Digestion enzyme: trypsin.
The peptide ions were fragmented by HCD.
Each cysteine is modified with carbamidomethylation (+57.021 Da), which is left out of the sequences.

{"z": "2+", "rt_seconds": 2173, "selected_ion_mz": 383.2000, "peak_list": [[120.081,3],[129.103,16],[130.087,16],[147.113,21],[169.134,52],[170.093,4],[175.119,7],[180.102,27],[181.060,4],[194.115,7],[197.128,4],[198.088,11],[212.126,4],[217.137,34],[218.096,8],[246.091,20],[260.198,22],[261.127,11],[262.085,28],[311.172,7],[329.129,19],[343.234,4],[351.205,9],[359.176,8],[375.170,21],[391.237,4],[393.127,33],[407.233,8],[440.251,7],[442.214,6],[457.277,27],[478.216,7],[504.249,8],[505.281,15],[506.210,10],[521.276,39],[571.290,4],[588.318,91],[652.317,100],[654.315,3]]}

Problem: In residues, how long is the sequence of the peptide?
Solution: Peptide length = 6 residues.

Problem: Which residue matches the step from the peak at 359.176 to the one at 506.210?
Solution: Subtraction gives 147.034, which matches the residue mass of methionine (M) with oxidation (147.035).

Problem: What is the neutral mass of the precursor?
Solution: Evaluating 2 × (m/z − 1.00728) gives 764.385 Da.

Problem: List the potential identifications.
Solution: IMNM[Oxidation]IK, probable or IM[Oxidation]NMIK, outside chance

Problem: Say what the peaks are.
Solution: 652.317 y5, 588.318 y5-CH4SO, 521.276 y4, 217.137 a2, 393.127 int(MNM[Oxidation]), 457.277 y4-CH4SO, 260.198 y2, 147.113 y1, 375.170 int(NM[Oxidation]I), 130.087 y1-NH3, 129.103 y1-H2O, 506.210 b4, 351.205 p-CH4SO++, 407.233 y3, 359.176 b3, 504.249 y4-NH3, 478.216 a4, 442.214 b4-CH4SO, 343.234 y3-CH4SO

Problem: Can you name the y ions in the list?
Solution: y1, y2, y3, y4 and y5.

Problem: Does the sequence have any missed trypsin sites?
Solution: The peptide contains none.

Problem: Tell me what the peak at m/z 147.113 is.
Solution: At m/z 147.113: y1, corresponding to the last residue (K), charge 1+.

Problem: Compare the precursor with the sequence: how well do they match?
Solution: The expected m/z is 383.2035, making the error -9.2 ppm.